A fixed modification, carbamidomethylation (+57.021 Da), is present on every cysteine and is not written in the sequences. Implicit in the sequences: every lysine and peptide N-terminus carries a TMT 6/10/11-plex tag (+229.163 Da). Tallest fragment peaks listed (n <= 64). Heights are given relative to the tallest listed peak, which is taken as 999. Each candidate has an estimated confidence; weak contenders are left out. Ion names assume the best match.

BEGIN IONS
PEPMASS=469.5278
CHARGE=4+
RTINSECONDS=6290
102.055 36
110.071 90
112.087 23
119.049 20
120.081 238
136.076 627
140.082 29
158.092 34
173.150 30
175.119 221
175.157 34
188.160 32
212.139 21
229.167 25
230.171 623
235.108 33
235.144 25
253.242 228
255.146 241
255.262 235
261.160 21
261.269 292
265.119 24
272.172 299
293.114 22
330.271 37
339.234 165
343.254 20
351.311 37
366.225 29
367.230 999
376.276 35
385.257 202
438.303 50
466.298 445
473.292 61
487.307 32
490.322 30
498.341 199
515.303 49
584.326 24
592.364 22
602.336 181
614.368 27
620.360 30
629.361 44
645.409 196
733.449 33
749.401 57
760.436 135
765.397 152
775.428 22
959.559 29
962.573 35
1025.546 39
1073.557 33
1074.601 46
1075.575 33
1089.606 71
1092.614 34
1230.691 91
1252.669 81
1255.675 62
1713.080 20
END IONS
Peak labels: y1+ at 175.12, y2+ at 272.17, y3+ at 385.26, y4+ at 498.34, y5+ at 645.41, y6+ at 760.44, b1+ at 367.23, b2+ at 466.30, b3+ at 629.36, b6+ at 1230.69, y1-NH3+ at 158.09, y2-NH3+ at 255.15, a1+ at 339.23, a2+ at 438.30, internal FL at 261.16, internal YE-CO at 265.12, internal YE at 293.11, internal KD at 473.29, internal EK at 487.31, internal EKD-H2O at 584.33, internal EKD at 602.34, internal KDF at 620.36, internal KDFL at 733.45, internal EKDF at 749.40, internal YEKD at 765.40, immonium E at 102.06, immonium H at 110.07, immonium R-NH3 at 112.09, immonium F at 120.08, immonium Y at 136.08, tag ion at 230.17
Putative IDs:
#1 HVYEKDFLLPR (near certain, 99%)
Cleavages seen: 9 of 10
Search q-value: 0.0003
Precursor neutral mass: 1874.082 Da

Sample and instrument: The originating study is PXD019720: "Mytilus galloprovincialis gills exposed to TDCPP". The origin of the sample is Mytilus galloprovincialis. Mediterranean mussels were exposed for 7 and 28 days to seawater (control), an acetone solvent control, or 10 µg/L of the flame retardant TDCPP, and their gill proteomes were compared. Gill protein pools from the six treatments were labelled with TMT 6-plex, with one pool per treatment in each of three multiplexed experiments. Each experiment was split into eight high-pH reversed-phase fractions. The sample: run type: fraction series; material: gills; mixed conditions: control, solvent control (acetone) and TDCPP 10 µg/L at 7 and 28 days; extract: high pH reversed-phase peptide fraction; fraction: fraction 6. Digestion enzyme: trypsin. The data come from LTQ Orbitrap Elite.